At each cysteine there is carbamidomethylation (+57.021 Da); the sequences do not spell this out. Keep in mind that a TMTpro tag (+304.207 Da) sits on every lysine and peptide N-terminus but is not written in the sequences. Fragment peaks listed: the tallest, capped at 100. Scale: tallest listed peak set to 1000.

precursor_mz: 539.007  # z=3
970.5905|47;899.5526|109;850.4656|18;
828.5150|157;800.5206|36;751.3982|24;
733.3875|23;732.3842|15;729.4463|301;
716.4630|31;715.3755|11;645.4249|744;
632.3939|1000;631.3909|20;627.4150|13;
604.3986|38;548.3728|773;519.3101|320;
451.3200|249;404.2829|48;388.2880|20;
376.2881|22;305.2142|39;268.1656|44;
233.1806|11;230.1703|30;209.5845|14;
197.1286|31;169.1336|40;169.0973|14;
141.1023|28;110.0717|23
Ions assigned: 141.1023: int(AP-CO); 169.0973: int(AP); 169.1336: int(PV-CO); 197.1286: int(PV); 268.1656: int(PVA); 305.2142: intact tag; 376.2881: a1; 404.2829: b1; 451.3200: y1; 519.3101: b2; 548.3728: y2; 604.3986: a3; 627.4150: y3-H2O; 632.3939: b3; 645.4249: y3; 716.4630: y4; 729.4463: b4; 800.5206: a5; 828.5150: b5; 899.5526: b6; 970.5905: b7
Proposed peptide: VDLPVAAPPK (99%)
Modified residues: only the fixed ones
Matched intensity: 95%
Cleavages seen: 9 of 9
Species: Python bivittatus
Neutral mass: 1613.999 Da
Stretches of unproven order: none

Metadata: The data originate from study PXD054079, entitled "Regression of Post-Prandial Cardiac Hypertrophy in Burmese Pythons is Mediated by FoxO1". The biological material was derived from Python bivittatus. The sample: material: heart ventricle tissue; mixed: pooled feeding timepoints (TMT multiplex). enzyme=trypsin. Spectra from Q Exactive HF-X. Where isotope peaks gave a fragment's charge, it was converted to its singly charged m/z.